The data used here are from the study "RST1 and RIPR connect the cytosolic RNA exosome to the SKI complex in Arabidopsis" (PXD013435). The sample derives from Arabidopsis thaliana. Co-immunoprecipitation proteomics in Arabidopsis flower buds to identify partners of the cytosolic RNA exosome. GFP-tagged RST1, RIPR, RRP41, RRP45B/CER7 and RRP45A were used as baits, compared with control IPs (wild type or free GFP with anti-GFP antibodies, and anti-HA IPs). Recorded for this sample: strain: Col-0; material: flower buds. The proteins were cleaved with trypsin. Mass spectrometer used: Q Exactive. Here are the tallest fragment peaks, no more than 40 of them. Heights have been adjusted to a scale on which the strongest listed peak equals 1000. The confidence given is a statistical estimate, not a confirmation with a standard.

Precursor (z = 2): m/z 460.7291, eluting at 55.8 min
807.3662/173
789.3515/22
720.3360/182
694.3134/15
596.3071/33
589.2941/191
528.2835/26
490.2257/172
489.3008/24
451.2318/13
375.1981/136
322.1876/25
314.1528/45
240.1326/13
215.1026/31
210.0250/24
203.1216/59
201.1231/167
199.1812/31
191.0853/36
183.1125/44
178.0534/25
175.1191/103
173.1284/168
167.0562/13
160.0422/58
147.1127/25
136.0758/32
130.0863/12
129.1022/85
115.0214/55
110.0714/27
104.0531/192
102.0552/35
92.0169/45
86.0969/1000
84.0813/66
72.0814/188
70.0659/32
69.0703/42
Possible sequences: {"ISMVDAER": 0.99}
Molecular formula: C37H65N11O14S
Mass error: +0.4 ppm
Bond coverage: 6 of 7
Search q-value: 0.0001
Neutral mass: 919.444 Da
Stretches of unproven order: A6-E7
Annotated peaks:
imm. V 72.08
imm. L/I 86.10
imm. E 102.06
imm. M 104.05
a(2) 173.13
y(1) 175.12
b(2)-H2O 183.11
b(2) 201.12
internal VD 215.10
b(3)-H2O 314.15
y(3) 375.20
y(4) 490.23
y(5) 589.29
y(6) 720.34
y(7)-H2O 789.35
y(7) 807.37